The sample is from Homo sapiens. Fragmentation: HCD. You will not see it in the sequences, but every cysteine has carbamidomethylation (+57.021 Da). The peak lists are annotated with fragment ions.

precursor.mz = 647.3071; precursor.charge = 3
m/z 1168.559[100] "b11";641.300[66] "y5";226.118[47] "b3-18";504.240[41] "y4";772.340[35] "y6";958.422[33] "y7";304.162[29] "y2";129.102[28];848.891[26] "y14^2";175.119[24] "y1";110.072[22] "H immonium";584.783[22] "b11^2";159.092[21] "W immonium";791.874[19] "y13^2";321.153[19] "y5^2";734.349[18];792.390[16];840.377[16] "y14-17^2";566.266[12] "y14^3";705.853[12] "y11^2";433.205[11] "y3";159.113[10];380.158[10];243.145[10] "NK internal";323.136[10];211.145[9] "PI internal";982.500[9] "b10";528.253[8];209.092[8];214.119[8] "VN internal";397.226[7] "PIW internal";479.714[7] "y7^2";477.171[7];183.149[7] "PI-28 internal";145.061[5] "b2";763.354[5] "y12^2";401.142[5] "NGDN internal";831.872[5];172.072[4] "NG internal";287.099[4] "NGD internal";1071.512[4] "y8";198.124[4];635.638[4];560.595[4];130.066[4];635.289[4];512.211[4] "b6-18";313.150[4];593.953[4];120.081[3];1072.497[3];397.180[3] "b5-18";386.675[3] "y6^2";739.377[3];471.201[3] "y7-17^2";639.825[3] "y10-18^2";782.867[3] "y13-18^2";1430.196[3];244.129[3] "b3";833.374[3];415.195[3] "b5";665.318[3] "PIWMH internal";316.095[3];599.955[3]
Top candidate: GSVNGDNKPIWMHAEER - 99%
Modified residues: none
Chemical formula: C82H126N26O27S
Theoretical neutral mass: 1938.9006 Da
Mass error: -0.6 ppm
Explained intensity: 80%
Protein match: Kinesin light chain 2 (KLC2, Q9H0B6)
Organism: Homo sapiens
Observed mass: 1938.899 Da